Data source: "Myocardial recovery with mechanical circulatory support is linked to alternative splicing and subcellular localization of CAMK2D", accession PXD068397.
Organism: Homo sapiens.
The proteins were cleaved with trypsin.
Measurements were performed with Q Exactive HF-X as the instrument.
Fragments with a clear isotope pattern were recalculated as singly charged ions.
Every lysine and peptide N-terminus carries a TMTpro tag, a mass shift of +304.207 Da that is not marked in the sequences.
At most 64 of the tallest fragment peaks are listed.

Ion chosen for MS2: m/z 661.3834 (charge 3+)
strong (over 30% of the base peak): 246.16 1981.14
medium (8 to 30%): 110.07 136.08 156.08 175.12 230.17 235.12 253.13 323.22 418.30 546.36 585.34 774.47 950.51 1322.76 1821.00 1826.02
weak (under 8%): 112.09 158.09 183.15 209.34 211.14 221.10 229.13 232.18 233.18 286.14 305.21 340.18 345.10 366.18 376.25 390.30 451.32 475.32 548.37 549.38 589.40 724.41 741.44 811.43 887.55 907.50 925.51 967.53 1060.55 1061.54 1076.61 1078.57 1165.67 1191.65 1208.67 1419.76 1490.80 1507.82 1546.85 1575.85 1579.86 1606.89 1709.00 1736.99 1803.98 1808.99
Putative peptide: AVADLLQPERPLEAR 99%
Calculated mass: 1981.1281 Da; Precursor mass error: +0.1 ppm; Share of listed intensity explained: 33%; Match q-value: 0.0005; Taxon: Homo sapiens; Order not shown by the fragments: D4-L5, P8-E9, P11-E13
Fragment matches:
mz,ion
112.09,immonium R-17
158.09,y1-17
175.12,y1
229.13,y2-17
246.16,y2
286.14,int VAD
305.21,intact tag
376.25,b1
475.32,b2
546.36,b3
585.34,y5
724.41,y6-17
741.44,y6
774.47,b5
887.55,b6
950.51,y8-17
967.53,y8
1078.57,y9-17
1191.65,y10-17
1208.67,y10
1419.76,y12-17
1490.80,y13-17
1507.82,y13
1606.89,y14
1709.00,a13
1736.99,b13